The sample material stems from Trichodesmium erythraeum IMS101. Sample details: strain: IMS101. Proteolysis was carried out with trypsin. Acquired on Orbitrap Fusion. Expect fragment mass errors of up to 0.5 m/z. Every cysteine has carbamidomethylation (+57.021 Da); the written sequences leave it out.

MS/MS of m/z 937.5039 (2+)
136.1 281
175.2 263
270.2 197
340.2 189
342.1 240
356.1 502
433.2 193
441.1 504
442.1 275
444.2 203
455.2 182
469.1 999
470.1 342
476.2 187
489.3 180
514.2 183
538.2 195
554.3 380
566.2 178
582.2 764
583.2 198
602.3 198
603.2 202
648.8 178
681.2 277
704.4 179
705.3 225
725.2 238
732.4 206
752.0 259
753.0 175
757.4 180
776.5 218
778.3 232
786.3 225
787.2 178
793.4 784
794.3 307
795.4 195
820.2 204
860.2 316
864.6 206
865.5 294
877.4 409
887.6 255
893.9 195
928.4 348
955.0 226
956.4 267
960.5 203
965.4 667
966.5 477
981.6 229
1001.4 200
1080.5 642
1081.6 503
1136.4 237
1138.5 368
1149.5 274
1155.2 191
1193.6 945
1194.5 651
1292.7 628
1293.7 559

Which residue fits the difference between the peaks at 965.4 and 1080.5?
The gap comes to 115.1. The residue that fits is aspartate (D), residue mass 115.0.

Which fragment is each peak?
b4: 469.1
y11: 1193.6
y7: 793.4
b5: 582.2
y9: 965.4
y11 M+1: 1194.5
y10: 1080.5
y12: 1292.7
y12 M+1: 1293.7
a4: 441.1
b3: 356.1
y9 M+1: 966.5
a5: 554.3
precursor-H2O²⁺: 928.4
b4 M+1: 470.1
b6: 681.2
y1: 175.2
y8: 864.6
b5 M+1: 583.2
y2-H2O: 270.2
y4: 538.2

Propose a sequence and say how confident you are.
(pyro)-QEDLIVLDTAPTGHLLR - very high, 99%

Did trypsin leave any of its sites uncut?
No missed cleavages.

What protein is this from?
Arsenite-activated ATPase ArsA (Tery_2327, Q112M5), residues 477 to 493.

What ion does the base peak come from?
m/z: 469.1 | Ion: b4 | Description: the first 4 residues (QEDL), charge 1+

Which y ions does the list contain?
y1, y4, y7, y8, y9, y10, y11 and y12.